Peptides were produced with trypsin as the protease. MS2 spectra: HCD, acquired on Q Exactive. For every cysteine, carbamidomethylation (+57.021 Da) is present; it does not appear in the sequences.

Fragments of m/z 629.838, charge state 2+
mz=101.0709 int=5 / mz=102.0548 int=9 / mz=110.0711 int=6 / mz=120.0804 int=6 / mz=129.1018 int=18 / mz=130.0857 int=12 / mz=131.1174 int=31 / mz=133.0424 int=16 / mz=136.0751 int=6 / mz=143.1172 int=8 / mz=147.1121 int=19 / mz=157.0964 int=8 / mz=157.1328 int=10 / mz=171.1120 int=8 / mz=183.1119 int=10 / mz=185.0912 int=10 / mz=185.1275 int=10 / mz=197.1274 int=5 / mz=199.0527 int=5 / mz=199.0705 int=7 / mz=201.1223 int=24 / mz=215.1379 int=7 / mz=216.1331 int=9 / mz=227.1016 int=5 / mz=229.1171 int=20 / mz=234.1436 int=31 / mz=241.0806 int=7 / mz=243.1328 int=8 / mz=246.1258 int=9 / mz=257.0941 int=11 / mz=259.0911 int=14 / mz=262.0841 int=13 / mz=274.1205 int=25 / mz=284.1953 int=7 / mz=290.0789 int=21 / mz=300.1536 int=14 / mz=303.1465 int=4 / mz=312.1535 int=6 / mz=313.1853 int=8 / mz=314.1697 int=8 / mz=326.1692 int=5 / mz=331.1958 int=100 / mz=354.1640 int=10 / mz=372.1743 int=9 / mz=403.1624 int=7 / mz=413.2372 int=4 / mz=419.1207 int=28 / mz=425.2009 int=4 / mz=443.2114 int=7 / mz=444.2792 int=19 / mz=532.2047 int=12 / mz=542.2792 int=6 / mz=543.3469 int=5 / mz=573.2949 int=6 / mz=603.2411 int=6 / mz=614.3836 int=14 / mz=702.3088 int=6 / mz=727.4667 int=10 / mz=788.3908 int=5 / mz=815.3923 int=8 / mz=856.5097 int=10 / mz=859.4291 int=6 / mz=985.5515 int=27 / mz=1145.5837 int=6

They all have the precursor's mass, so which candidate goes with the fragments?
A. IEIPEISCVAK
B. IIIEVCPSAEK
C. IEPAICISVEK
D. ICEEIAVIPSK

Best fit: D

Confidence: 99%
Peak labels:
- y1, 147.11
- y2, 234.14
- y3, 331.20
- y4, 444.28
- y5, 543.35
- y6, 614.38
- y7, 727.47
- y8, 856.51
- y9, 985.55
- y10, 1145.58
- y10++, 573.29
- b2, 274.12
- b3, 403.16
- b4, 532.20
- b7, 815.39
- y1-H2O, 129.10
- y1-NH3, 130.09
- y2-H2O, 216.13
- y3-H2O, 313.19
- y3-NH3, 314.17
- a2, 246.13
- AV-CO internal, 143.12
- PS-CO internal, 157.10
- IA-CO internal, 157.13
- AV internal, 171.11
- PS internal, 185.09
- IA internal, 185.13
- EI-CO internal, 215.14
- EE-H2O internal, 241.08
- EI internal, 243.13
- EE internal, 259.09
- CE-CO internal, 262.08
- IAV internal, 284.20
- CE internal, 290.08
- EEI-H2O internal, 354.16
- EEI internal, 372.17
- EIAV internal, 413.24
- CEE internal, 419.12
- EEIA internal, 443.21
- immonium E, 102.05
- immonium C(cam), 133.04